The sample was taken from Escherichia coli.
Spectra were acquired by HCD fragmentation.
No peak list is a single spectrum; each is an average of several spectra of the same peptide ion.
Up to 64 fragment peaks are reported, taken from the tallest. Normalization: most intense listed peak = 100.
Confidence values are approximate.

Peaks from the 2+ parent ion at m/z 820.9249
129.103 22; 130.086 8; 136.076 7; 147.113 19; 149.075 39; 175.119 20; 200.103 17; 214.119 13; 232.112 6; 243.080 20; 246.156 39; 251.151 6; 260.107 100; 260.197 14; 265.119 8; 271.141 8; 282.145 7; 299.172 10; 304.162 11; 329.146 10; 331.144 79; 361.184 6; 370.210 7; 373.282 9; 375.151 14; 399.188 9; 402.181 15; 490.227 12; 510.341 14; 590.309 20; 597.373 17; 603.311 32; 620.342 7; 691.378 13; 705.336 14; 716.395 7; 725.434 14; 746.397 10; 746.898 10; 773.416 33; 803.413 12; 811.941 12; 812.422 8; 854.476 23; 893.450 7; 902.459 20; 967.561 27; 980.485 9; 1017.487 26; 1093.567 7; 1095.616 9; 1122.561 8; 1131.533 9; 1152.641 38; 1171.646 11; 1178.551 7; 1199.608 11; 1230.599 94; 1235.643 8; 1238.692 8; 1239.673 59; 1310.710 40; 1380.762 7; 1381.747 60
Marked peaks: y1 +K = 147.113 | y2 +L = 260.197 | y3 +L = 373.282 | y4 +H = 510.341 | y5 +S = 597.373 | y6 +Q = 725.434 | y7 +Q[Deamidated] = 854.476 | y8 +L = 967.561 | y9 +Q = 1095.616 | y10 +G = 1152.641 | y11 +S = 1239.673 | y11++ = 620.342 | y12 +A = 1310.710 | y13 +A = 1381.747 | y13++ = 691.378 | b2 +MQ = 260.107 | b3 +A = 331.144 | b4 +A = 402.181 | y1-H2O = 129.103 | y1-NH3 = 130.086 | y14-H2O++ = 746.397 | y14-NH3++ = 746.898 | b2-NH3 = 243.080 | a2 = 232.112 | internal QA = 200.103 | internal HL = 251.151 | internal QAA = 271.141 | internal GQL = 299.172
Leading candidate: MQAASGQLQ[Deamidated]QSHLLK
Confidence in the match: 95%
PTMs: deamidation on Q9
Formula: C69H117N21O23S
Monoisotopic mass: 1639.8352 Da
Order taken from the database: M1-Q2